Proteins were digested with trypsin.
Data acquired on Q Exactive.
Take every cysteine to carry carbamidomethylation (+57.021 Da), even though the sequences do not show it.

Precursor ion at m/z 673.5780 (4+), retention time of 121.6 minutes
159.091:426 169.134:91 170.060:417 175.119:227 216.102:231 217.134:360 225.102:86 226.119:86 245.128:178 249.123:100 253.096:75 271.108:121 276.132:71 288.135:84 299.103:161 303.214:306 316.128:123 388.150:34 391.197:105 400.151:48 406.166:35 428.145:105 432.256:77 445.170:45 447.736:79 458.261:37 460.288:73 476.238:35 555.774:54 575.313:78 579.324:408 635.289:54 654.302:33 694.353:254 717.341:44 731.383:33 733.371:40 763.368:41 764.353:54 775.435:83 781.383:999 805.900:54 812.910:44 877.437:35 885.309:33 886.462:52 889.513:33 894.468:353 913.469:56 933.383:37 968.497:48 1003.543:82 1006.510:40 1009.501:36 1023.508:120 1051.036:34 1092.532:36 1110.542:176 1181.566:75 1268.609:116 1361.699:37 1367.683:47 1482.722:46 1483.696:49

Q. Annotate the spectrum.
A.
* 159.09 = imm W
* 175.12 = y1
* 276.13 = internal-FQ
* 288.14 = a2
* 303.21 = y2
* 316.13 = b2
* 391.20 = y6^2
* 432.26 = y3
* 445.17 = b3
* 447.74 = y7^2
* 458.26 = internal-TLKD
* 555.77 = y9^2
* 579.32 = y4
* 654.30 = b10-NH3^2
* 694.35 = y5
* 763.37 = y6-H2O
* 764.35 = y6-NH3
* 781.38 = y6
* 805.90 = y14^2
* 877.44 = y7-NH3
* 894.47 = y7
* 1023.51 = y8
* 1092.53 = y9-H2O
* 1110.54 = y9
* 1268.61 = y11
* 1367.68 = y12

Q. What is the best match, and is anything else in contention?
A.
- WEEFFQTLKDVSASEISDFEKR, probability 99%